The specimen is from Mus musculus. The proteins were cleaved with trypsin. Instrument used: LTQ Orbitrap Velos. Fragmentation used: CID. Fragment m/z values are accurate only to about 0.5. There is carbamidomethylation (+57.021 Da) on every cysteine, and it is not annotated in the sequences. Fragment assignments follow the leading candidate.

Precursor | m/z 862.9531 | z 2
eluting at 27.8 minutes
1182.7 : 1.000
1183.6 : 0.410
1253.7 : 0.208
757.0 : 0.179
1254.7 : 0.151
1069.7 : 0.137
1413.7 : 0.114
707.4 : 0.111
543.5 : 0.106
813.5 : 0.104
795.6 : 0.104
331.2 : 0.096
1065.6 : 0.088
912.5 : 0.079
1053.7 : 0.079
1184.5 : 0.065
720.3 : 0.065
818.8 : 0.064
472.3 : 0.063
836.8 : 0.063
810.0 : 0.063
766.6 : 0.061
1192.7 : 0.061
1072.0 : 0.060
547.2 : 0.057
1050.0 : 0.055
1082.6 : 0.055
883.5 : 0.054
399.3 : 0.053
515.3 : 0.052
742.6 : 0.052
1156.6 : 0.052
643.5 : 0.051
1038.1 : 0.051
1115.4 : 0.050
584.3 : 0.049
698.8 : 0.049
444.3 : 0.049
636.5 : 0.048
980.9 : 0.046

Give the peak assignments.
399.3 y3, 643.5 y5, 742.6 y6, 813.5 y7, 1182.7 y11, 1253.7 y12, 1413.7 y13, 707.4 y13 2+, 757.0 y14 2+, 472.3 b4, 912.5 b9, 1082.6 b11, 795.6 y7-H2O, 1065.6 b11-NH3, 444.3 a4, 515.3 a5, 543.5 b5 or y10 2+, 1183.6 y11 13C, 1254.7 y12 13C

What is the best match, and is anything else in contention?
1) VLVCAPSNAAVDELMK[Label:13C(6)15N(2)] | 99%

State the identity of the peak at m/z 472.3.
That's b4 at m/z 472.3, in other words the first 4 residues (VLVC), charge 1+.

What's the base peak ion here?
Ion y11 is the peak at m/z 1182.7: the last 11 residues (PSNAAVDELMK), charge 1+.